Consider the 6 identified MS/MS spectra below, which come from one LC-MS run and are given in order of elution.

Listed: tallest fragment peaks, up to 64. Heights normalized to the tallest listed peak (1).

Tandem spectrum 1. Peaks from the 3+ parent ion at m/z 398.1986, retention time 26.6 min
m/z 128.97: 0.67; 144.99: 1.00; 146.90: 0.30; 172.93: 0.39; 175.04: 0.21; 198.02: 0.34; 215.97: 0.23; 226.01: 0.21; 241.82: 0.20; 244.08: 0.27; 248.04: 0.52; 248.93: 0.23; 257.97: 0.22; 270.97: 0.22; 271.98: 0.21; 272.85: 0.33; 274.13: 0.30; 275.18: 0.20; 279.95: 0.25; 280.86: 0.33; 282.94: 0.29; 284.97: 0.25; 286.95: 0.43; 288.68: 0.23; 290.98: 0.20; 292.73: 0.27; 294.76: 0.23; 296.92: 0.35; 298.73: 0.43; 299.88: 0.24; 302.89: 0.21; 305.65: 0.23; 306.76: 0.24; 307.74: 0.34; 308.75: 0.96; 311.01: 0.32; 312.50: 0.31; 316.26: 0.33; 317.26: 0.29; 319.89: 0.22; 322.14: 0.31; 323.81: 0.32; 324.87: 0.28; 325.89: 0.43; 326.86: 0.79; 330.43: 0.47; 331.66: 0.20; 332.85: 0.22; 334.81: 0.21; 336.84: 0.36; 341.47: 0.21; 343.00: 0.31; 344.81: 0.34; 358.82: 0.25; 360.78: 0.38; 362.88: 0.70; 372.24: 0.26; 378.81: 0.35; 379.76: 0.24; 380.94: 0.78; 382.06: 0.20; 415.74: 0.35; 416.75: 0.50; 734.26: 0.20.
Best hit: TAASGAAGDKDTK (confidence 0.99)
Elemental formula: C47H81N15O21
Peak labels: 146.90 -> y1 | 248.04 -> y2 | 362.88 -> y3 | 734.26 -> y7 | 172.93 -> b2 | 244.08 -> b3 | 415.74 -> b10 2+ | 128.97 -> y1-H2O | 226.01 -> b3-H2O | 144.99 -> a2 | 215.97 -> a3 or y6-H2O 3+

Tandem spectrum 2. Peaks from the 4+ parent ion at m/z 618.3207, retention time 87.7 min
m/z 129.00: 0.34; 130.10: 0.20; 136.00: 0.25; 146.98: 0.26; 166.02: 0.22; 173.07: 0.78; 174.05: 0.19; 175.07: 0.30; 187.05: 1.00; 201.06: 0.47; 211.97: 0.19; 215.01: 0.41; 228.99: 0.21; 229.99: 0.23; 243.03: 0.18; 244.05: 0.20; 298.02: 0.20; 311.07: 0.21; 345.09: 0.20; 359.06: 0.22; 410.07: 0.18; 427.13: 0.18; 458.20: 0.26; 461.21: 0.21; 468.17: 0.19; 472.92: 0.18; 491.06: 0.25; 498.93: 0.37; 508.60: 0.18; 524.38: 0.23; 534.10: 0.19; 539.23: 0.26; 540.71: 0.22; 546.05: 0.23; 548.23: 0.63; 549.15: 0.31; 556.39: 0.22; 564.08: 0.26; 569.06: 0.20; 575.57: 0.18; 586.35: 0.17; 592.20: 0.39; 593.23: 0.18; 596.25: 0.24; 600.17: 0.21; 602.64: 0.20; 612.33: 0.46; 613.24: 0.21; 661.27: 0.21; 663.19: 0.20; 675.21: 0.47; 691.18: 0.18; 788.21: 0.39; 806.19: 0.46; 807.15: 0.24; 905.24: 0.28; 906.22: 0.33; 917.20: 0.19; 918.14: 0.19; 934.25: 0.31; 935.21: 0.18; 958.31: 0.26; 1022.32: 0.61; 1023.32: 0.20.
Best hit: KGNKEPNPMVQLSIQDVTQESK (confidence 0.99)
Elemental formula: C104H176N30O37S
Peak labels: 146.98 -> y1 | 491.06 -> y4 | 592.20 -> y5 | 691.18 -> y6 | 806.19 -> y7 | 934.25 -> y8 | 1022.32 -> y18 2+ | 215.01 -> b4 2+ | 498.93 -> b9 2+ | 548.23 -> b10 2+ | 612.33 -> b11 2+ | 129.00 -> y1-H2O | 788.21 -> y7-H2O | 410.07 -> b4-H2O | 593.23 -> y5 iso1 | 807.15 -> y7 iso1 | 935.21 -> y8 iso1

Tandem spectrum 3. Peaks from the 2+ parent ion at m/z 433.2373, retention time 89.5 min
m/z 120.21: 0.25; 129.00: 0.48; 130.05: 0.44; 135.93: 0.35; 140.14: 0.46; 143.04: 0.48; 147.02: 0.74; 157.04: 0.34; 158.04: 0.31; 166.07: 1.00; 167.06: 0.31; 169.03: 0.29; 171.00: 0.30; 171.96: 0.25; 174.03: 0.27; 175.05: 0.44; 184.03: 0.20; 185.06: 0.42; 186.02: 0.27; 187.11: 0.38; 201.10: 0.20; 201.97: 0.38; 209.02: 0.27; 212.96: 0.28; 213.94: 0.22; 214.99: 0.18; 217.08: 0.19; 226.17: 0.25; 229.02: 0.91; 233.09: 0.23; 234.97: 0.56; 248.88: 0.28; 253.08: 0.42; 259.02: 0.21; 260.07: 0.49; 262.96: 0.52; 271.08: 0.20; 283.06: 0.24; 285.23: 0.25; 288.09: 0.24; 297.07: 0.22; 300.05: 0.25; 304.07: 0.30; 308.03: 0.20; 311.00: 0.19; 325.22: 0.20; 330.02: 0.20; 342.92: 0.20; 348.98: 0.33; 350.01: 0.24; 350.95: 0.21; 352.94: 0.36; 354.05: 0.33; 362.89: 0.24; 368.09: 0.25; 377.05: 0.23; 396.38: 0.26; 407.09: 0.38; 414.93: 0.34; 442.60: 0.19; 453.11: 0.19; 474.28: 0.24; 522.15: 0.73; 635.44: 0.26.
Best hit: ETIDFLK (confidence 0.90)
Elemental formula: C40H64N8O13
Peak labels: 147.02 -> y1 | 260.07 -> y2 | 407.09 -> y3 | 522.15 -> y4 | 635.44 -> y5 | 129.00 -> y1-H2O | 212.96 -> b2-H2O

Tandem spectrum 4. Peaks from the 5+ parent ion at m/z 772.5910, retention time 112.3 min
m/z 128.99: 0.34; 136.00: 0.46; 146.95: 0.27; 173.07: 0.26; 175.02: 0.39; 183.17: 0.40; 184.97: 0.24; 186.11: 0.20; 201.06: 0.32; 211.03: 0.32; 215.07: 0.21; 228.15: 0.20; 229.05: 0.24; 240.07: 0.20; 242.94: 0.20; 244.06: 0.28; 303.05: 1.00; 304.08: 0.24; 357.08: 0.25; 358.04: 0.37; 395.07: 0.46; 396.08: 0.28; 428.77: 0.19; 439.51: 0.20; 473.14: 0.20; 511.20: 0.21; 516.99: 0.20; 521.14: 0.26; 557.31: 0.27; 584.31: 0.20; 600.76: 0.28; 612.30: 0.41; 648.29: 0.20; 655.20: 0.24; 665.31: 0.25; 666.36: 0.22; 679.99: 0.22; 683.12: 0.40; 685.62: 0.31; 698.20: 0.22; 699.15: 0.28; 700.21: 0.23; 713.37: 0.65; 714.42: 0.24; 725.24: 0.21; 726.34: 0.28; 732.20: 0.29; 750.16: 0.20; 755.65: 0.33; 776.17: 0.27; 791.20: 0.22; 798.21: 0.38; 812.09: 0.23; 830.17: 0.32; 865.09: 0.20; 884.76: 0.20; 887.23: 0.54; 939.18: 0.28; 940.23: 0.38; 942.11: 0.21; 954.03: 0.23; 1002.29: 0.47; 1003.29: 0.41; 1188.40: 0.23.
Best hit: QKTENVFVDEPLIHATTYIPLM(+15.99)DNADSSPVVDKR (confidence 0.90)
Elemental formula: C169H268N44O57S
Peak labels: 175.02 -> y1 | 303.05 -> y2 | 516.99 -> y4 | 713.37 -> y6 | 357.08 -> y6 2+ | 887.23 -> y8 | 1002.29 -> y9 | 725.24 -> y13 2+ | 128.99 -> b2 2+ | 358.04 -> b3 | 244.06 -> b4 2+ | 240.07 -> b2-NH3 | 229.05 -> a2 | 830.17 -> y15 2+ or b7-NH3 | 136.00 -> Imm-Y | 714.42 -> y6 iso1

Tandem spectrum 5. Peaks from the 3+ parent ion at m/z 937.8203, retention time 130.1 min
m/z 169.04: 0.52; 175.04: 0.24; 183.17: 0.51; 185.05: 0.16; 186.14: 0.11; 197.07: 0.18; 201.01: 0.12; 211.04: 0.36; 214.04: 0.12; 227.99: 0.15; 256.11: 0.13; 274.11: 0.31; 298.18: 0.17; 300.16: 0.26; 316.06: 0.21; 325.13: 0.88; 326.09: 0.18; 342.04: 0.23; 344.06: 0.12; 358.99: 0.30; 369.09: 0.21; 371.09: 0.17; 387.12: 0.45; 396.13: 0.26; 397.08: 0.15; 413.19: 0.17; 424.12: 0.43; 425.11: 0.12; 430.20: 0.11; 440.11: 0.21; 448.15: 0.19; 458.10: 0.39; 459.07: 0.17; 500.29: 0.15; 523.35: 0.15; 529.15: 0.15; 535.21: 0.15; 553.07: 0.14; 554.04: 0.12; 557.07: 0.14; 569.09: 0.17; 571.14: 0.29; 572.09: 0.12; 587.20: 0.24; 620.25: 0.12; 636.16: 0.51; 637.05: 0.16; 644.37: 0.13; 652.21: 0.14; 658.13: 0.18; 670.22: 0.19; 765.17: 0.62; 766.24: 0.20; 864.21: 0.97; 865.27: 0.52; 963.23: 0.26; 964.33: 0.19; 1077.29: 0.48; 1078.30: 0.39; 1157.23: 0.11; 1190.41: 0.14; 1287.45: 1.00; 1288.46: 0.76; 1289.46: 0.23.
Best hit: LSDALAVEDDQVAPVPLNVVETSSSVR via the M+1 peak (confidence 0.90)
Elemental formula: C120H200N32O45
Peak labels: 175.04 -> y1 | 274.11 -> y2 | 448.15 -> y4 | 535.21 -> y5 | 636.16 -> y6 | 765.17 -> y7 | 864.21 -> y8 | 963.23 -> y9 | 1077.29 -> y10 | 1190.41 -> y11 | 1287.45 -> y12 | 644.37 -> y12 2+ | 201.01 -> b2 | 316.06 -> b3 | 387.12 -> b4 | 500.29 -> b5 | 571.14 -> b6 | 670.22 -> b7 | 1157.23 -> b11 | 344.06 -> y3-NH3 | 369.09 -> b4-H2O | 553.07 -> b6-H2O | 652.21 -> b7-H2O | 572.09 -> b6 iso1 | 637.05 -> y6 iso1 | 766.24 -> y7 iso1 | 865.27 -> y8 iso1 | 964.33 -> y9 iso1 | 1078.30 -> y10 iso1 | 1288.46 -> y12 iso1

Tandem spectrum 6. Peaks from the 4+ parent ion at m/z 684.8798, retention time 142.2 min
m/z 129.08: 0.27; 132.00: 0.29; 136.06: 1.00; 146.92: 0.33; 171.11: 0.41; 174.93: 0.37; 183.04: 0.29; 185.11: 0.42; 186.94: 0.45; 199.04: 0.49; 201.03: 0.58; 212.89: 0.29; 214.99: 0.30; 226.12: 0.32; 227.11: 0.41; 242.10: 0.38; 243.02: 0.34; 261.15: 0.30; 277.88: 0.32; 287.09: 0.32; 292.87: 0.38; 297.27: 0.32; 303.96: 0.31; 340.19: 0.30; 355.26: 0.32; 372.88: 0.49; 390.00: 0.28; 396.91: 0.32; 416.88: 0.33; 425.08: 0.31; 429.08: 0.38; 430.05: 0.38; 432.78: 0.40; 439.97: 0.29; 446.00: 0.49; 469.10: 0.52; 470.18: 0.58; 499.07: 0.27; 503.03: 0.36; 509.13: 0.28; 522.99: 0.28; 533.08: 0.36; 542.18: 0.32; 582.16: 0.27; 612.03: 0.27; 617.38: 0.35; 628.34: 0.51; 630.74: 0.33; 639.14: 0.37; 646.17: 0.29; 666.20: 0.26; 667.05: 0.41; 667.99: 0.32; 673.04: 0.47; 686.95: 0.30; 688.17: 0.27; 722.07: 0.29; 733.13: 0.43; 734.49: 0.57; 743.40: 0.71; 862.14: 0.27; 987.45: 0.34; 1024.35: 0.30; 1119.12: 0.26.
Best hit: KIIPNHELVGELAALYLESISPSSR (confidence 0.99)
Elemental formula: C123H202N32O38
Peak labels: 174.93 -> y1 | 446.00 -> y4 | 533.08 -> y5 | 646.17 -> y6 | 733.13 -> y7 | 862.14 -> y8 | 242.10 -> b2 | 355.26 -> b3 | 522.99 -> b9 2+ | 743.40 -> b14 2+ | 136.06 -> Imm-Y

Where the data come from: Sample origin: Homo sapiens. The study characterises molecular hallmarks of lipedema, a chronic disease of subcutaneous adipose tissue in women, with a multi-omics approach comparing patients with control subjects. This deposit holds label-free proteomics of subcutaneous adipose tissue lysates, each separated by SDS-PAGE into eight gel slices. Recorded for this sample: run type: fraction series; material: subcutaneous adipose tissue; fraction: gel slice 1. Digested with trypsin. Instrument used: Orbitrap Fusion Lumos. Fragment masses are of low resolution, good to about 0.5 m/z.